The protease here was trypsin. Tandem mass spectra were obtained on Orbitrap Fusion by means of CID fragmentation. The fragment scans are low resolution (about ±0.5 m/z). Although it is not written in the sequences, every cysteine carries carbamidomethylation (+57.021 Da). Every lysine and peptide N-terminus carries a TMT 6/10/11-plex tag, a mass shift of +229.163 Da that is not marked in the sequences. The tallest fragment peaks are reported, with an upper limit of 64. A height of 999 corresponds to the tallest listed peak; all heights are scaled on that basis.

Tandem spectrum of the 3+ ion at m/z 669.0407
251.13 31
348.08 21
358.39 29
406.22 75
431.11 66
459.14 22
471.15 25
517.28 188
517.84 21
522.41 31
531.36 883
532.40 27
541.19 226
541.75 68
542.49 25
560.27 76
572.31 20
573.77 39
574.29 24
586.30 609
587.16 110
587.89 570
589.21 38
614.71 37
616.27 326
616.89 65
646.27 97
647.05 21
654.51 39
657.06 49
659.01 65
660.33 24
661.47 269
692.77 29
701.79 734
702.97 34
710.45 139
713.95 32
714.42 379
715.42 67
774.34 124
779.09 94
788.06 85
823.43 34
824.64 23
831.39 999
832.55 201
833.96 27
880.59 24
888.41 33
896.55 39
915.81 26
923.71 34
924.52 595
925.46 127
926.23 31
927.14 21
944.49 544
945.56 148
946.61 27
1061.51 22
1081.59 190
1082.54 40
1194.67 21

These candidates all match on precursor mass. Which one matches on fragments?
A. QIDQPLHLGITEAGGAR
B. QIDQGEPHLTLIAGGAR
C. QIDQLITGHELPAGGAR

A - QIDQPLHLGITEAGGAR.

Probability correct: 99%
Fragment matches:
b7(2+)	531.36
y11(2+)	541.19
y6	560.27
b3	586.30
b3 isotope	587.16
b8(2+)	587.89
b9(2+)	616.27
y13(2+)	646.27
y7	661.47
y14(2+)	710.45
b4	714.42
b4 isotope	715.42
y8	774.34
b12-H2O(2+)	779.09
b12(2+)	788.06
b13(2+)	823.43
y9	831.39
y9 isotope	832.55
b15(2+)	880.59
a6	896.55
b6	924.52
b6 isotope	925.46
y10	944.49
y10 isotope	945.56
b7	1061.51
y11	1081.59
y11 isotope	1082.54
y12	1194.67